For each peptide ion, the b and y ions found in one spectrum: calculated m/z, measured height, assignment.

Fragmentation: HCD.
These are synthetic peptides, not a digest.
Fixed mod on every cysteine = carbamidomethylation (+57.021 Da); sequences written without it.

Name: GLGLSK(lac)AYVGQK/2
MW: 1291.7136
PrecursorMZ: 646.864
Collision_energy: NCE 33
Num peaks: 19
147.113 17 y1
171.113 45 b2
228.134 67 b3
275.171 8 y2
332.193 57 y3
341.218 4 b4
428.250 7 b5
431.261 37 y4
433.243 4 y7++
476.759 7 y8++
533.301 2 y9++
594.325 38 y5
628.366 2 b6
665.362 66 y6
699.404 1 b7
865.478 36 y7
952.510 100 y8
1065.594 7 y9
1122.615 35 y10

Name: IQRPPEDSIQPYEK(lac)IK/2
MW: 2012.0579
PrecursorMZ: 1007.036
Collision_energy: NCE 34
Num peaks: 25
147.113 14 y1
242.150 6 b2
260.197 20 y2
398.251 26 b3
460.313 26 y3
582.804 9 b10++
589.356 8 y4
631.330 4 b11++
712.862 3 b12++
721.399 4 b6
777.383 4 b13++
808.414 3 y13++
836.426 40 b7
849.472 37 y6
877.441 7 b14++
923.458 12 b8
1036.542 20 b9
1164.601 100 b10
1177.646 10 y9
1292.673 3 y10
1424.717 8 b12
1553.759 36 b13
1615.821 11 y13
1753.875 12 b14
1866.960 4 b15

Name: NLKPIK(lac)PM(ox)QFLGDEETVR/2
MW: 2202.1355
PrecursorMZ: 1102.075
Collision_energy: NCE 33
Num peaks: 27
175.119 22 y1
228.134 41 b2
274.187 5 y2
356.229 12 b3
375.235 15 y3
453.282 12 b4
504.278 17 y4
566.366 14 b5
633.320 73 y5
719.338 13 y12++
748.347 6 y6
766.482 30 b6
805.369 30 y7
819.396 10 y13++
863.535 1 b7
918.453 22 y8
924.464 13 y15++
988.512 13 y16++
1045.054 2 y17++
1065.521 23 y9
1138.629 1 b9
1193.580 14 y10
1340.615 5 y11
1437.668 100 y12
1637.784 12 y13
1750.868 4 y14
1847.921 37 y15

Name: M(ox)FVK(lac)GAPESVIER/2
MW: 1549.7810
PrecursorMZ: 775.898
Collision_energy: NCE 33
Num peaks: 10
175.119 100 y1
295.111 8 b2
394.180 19 b3
603.346 4 y5
722.354 16 b6
829.441 16 y7
900.479 4 y8
957.500 31 y9
1157.616 26 y10
1256.684 4 y11

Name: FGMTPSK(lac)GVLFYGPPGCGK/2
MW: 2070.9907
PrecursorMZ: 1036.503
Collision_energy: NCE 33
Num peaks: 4
147.113 35 y1
204.134 23 y2
205.097 24 b2
672.313 100 y7

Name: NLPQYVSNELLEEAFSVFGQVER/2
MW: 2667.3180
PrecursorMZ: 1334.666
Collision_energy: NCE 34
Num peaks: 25
175.119 40 y1
228.134 15 b2
304.162 15 y2
325.187 24 b3
403.230 19 y3
453.246 9 b4
531.289 11 y4
588.310 66 y5
616.309 20 b5
715.377 20 b6
735.378 83 y6
802.409 4 b7
834.447 24 y7
921.479 81 y8
1045.495 6 b9
1068.547 68 y9
1139.584 96 y10
1158.579 5 b10
1268.627 78 y11
1397.670 97 y12
1510.754 100 y13
1623.838 56 y14
1752.880 23 y15
1866.923 20 y16
1953.955 63 y17

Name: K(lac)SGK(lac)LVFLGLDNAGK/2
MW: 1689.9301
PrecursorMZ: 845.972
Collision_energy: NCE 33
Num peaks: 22
147.113 100 y1
204.134 8 y2
275.171 8 y3
288.155 15 b2
345.177 31 b3
389.214 16 y4
504.241 14 y5
517.287 8 y10++
545.293 17 b4
594.355 4 b10++
617.325 5 y6
658.377 6 b5
674.347 35 y7
757.445 6 b6
787.431 27 y8
934.499 53 y9
1033.568 33 y10
1146.652 29 y11
1346.768 5 y12
1403.789 11 y13
1490.821 8 y14
1544.832 19 b14